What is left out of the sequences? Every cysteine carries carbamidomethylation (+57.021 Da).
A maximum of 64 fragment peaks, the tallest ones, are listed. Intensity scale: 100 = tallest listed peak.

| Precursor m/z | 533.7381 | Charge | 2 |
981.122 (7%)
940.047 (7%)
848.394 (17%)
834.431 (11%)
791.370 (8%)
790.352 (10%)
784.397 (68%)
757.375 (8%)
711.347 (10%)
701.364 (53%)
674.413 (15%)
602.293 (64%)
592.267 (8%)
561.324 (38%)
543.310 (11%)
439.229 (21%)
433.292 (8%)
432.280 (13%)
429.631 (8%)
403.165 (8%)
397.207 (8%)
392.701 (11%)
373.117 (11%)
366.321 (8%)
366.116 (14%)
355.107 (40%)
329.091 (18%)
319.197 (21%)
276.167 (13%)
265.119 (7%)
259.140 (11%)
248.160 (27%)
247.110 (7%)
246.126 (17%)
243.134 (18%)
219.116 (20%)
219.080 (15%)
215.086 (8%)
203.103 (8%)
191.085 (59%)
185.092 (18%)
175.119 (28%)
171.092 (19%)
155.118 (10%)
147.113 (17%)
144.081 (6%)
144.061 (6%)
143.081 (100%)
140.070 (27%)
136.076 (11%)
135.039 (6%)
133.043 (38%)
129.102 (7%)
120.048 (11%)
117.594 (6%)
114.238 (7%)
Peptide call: SMM(+15.99)VYYTR [99%]
Modified residues: oxidation on M3
Monoisotopic mass: 1065.4623 Da
Backbone bonds with an ion: 6 of 7
Neutral mass: 1065.462 Da
Assignments:
m/z 175.12: y1 +R
m/z 276.17: y2 +T
m/z 439.23: y3 +Y
m/z 602.29: y4 +Y
m/z 701.36: y5 +V
m/z 848.39: y6 +M(+15.99)
m/z 219.08: b2 +SM
m/z 366.12: b3 +M(+15.99)
m/z 259.14: y2-NH3
m/z 784.40: y6-CH4SO
m/z 191.09: a2
m/z 136.08: immonium Y
Likely also present: ETCIELATK, 2+, precursor 532.77. Ions: y1 147.11, y2 248.16, y3 319.20, y4 432.28, y5 561.32, y6 674.41

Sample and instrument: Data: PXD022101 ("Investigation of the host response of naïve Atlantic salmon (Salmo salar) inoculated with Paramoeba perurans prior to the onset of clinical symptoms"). Sample organism: Salmo salar. The sample: material: blood serum. Peptides were produced with trypsin as the protease. Spectra were acquired by HCD fragmentation; the instrument was Q Exactive.